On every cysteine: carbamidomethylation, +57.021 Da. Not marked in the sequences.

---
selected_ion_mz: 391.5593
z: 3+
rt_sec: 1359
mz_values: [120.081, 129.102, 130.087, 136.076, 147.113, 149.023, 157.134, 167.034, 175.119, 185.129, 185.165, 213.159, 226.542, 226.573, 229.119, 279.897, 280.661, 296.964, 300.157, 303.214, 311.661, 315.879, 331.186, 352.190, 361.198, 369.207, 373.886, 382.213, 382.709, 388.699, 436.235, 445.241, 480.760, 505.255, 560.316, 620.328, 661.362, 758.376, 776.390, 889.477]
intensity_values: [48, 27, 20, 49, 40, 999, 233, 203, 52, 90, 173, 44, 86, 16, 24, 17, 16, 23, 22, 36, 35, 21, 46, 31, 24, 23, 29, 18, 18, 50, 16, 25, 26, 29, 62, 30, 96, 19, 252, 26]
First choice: VLAIDTGAEKR
Match confidence: 0.99
Next best: none
Mods: none
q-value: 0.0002
Observed mass: 1171.656 Da
Order taken from the database: V1-L2, G7-E9
Annotation:
y1: 175.119
y2: 303.214
y5: 560.316
y5²⁺: 280.661
y6: 661.362
y6²⁺: 331.186
y7: 776.390
y7²⁺: 388.699
y8: 889.477
y8²⁺: 445.241
y9²⁺: 480.760
b2: 213.159
y7-H2O: 758.376
y8-H2O²⁺: 436.235
a2: 185.165
internal AID: 300.157

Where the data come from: Material from Fomitopsis pinicola was analysed. Digestion of the proteins employed trypsin. The experiment used Orbitrap Exploris 480 as its mass spectrometer.